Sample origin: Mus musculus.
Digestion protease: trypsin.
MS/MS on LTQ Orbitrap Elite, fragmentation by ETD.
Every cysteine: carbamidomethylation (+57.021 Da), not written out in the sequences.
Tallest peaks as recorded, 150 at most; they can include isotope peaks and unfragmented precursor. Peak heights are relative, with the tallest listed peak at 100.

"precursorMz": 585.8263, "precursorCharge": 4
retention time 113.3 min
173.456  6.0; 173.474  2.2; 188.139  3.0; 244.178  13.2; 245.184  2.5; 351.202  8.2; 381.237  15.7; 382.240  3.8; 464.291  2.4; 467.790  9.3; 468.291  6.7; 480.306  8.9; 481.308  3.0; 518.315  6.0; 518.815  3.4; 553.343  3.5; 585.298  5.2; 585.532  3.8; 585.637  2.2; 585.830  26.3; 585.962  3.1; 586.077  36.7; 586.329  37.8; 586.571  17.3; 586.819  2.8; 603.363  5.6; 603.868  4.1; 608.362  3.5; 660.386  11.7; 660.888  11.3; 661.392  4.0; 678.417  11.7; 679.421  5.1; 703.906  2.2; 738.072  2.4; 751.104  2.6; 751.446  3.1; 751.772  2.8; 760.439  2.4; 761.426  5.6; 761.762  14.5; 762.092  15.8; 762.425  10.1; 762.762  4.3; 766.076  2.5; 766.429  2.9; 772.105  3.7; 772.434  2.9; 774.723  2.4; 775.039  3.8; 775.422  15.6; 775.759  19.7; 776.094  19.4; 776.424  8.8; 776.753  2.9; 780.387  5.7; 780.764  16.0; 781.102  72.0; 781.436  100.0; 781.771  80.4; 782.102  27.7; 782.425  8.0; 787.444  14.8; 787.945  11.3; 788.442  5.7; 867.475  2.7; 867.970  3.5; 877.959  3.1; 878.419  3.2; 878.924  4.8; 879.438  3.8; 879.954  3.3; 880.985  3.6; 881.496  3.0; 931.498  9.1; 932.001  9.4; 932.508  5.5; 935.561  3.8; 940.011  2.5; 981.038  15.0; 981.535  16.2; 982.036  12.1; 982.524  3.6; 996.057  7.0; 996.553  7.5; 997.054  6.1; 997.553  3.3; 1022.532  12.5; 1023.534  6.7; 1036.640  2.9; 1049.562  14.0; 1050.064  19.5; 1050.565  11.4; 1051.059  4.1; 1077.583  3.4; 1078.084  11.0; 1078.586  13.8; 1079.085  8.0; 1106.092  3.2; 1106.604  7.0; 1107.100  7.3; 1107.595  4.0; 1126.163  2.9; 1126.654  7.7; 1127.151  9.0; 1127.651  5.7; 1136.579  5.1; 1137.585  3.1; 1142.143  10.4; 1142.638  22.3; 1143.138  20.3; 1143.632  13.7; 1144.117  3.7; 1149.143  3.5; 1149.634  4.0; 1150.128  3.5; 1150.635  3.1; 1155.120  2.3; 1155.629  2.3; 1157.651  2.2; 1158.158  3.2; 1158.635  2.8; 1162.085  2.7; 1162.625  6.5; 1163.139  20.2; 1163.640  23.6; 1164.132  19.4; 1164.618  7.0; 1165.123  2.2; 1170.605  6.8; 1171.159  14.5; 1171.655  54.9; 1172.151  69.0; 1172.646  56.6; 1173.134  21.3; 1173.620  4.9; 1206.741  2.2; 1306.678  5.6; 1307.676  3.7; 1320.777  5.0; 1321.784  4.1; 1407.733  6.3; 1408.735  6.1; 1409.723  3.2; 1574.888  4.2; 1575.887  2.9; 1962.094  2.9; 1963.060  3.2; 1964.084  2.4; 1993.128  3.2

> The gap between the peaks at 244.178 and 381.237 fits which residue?
The gap equals 137.059 and corresponds to histidine (H), which has a residue mass of 137.059.

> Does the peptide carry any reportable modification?
Modifications to report: none.

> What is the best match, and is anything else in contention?
LGYILTCPSNLGTGLRAGVHIK [confident, 99%]

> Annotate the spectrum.
188.14 c2, 244.18 z2, 245.18 z2+1, 351.20 c3, 381.24 z3, 382.24 z3 isotope, 464.29 c4, 467.79 z9^2+, 468.29 z9^2+ isotope, 480.31 z4, 481.31 z4 isotope, 518.32 z10^2+, 518.82 z10^2+ isotope, 553.34 y5, 585.83 precursor^4+, 586.08 precursor^4+ isotope, 586.33 precursor^4+ 2nd isotope, 603.36 z12^2+, 603.87 z12^2+ isotope, 608.36 z6, 660.39 z13^2+, 660.89 z13^2+ isotope, 661.39 z13^2+ 2nd isotope, 678.42 c6, 679.42 c6 isotope, 703.91 z14^2+, 780.76 precursor^3+, 867.48 c16^2+, 867.97 c16^2+ isotope, 931.50 c18^2+, 932.00 c18^2+ isotope, 932.51 c18^2+ 2nd isotope, 981.04 c19^2+, 981.54 c19^2+ isotope, 982.04 c19^2+ 2nd isotope, 996.06 z19^2+, 996.55 z19^2+ isotope, 997.05 z19^2+ 2nd isotope, 997.55 z19^2+ 3rd isotope, 1022.53 c9, 1023.53 c9 isotope, 1049.56 c20^2+, 1050.06 c20^2+ isotope, 1050.57 c20^2+ 2nd isotope, 1051.06 c20^2+ 3rd isotope, 1077.58 z20^2+, 1106.09 c21^2+, 1136.58 c10, 1137.59 c10 isotope, 1306.68 c12, 1307.68 c12 isotope, 1320.78 z13+1, 1321.78 z13+1 isotope, 1407.73 c13, 1408.74 c13 isotope

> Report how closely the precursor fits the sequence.
Calc. m/z 585.8269, error -1.0 ppm.

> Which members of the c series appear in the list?
c2, c3, c4, c6, c9, c10, c12, c13, c16, c18, c19, c20 and c21.